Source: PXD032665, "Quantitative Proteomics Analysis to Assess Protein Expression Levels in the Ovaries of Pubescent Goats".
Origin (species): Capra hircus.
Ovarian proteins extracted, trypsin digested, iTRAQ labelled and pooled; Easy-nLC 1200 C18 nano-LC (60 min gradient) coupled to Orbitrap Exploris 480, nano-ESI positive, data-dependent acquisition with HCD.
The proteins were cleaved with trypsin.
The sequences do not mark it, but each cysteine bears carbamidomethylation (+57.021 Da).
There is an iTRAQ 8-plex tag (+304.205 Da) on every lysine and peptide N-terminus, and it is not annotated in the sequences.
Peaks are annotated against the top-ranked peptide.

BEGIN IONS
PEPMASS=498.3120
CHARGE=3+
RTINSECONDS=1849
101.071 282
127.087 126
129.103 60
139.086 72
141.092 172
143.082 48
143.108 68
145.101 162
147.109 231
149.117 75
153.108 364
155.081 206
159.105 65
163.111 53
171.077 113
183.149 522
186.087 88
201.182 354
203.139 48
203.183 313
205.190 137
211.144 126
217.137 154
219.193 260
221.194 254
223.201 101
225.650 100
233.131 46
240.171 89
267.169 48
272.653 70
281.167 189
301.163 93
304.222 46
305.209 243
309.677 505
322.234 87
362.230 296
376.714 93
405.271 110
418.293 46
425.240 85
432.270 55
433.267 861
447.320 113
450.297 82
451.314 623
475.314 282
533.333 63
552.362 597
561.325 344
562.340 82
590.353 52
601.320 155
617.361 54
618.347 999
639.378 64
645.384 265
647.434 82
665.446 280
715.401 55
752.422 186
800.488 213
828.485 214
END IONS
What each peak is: y1 (451.314) | y2 (552.362) | y3 (665.446) | b1 (433.267) | b2 (561.325) | b3 (618.347) | b4 (715.401) | b5 (828.485) | y3-H2O (647.434) | b3-NH3 (601.320) | a1 (405.271) | a2 (533.333) | a3 (590.353) | a5 (800.488) | imm(Q) (101.071) | intact tag (305.209)
Proposed sequence: QQGPILTK, near certain, 99%
Chemical formula: C53[13C]14H117N17[15N]2O18
Precursor mass error: -6.2 ppm
Matched intensity: 42%
Cleavages seen: 7 of 7
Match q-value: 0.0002
Neutral mass: 1491.914 Da
Order taken from the database: none